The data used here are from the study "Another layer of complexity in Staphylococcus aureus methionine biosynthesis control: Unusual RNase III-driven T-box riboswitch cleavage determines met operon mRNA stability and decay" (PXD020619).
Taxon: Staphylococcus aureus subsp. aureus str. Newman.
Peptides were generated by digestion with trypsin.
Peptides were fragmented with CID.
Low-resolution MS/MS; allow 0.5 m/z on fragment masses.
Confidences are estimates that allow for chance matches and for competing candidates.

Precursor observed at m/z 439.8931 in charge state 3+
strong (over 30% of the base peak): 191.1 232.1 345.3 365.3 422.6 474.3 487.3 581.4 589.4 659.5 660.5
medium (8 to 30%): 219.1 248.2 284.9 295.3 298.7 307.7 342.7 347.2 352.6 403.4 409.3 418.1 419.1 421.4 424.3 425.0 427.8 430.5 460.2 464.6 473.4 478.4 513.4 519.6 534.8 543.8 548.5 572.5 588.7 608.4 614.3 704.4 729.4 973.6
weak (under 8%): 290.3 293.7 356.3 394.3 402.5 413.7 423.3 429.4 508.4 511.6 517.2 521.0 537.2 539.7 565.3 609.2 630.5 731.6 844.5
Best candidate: (cam)-VKDLTDDELGR
Probability correct: 80%
Fragment annotation: 345.3 [y3]; 487.3 [b8^2]; 422.6 [b7^2]; 581.4 [y10^2]; 232.1 [y2]; 365.3 [b6^2]; 474.3 [y4]; 589.4 [y5]; 478.4 [b8-18^2]; 704.4 [y6]; 614.3 [b5]; 403.4 [y7^2]; 298.7 [b5-18^2]; 352.6 [y6^2]; 729.4 [b6]; 534.8 [b9-18^2]; 543.8 [b9^2]; 973.6 [b8]; 572.5 [b10^2 or y10-18^2]; 307.7 [b5^2]; 513.4 [b4]; 295.3 [y5^2]; 517.2 [y9^2]; 413.7 [b7-18^2]; 508.4 [y9-18^2]; 356.3 [b6-18^2]; 844.5 [b7]; 394.3 [y7-18^2]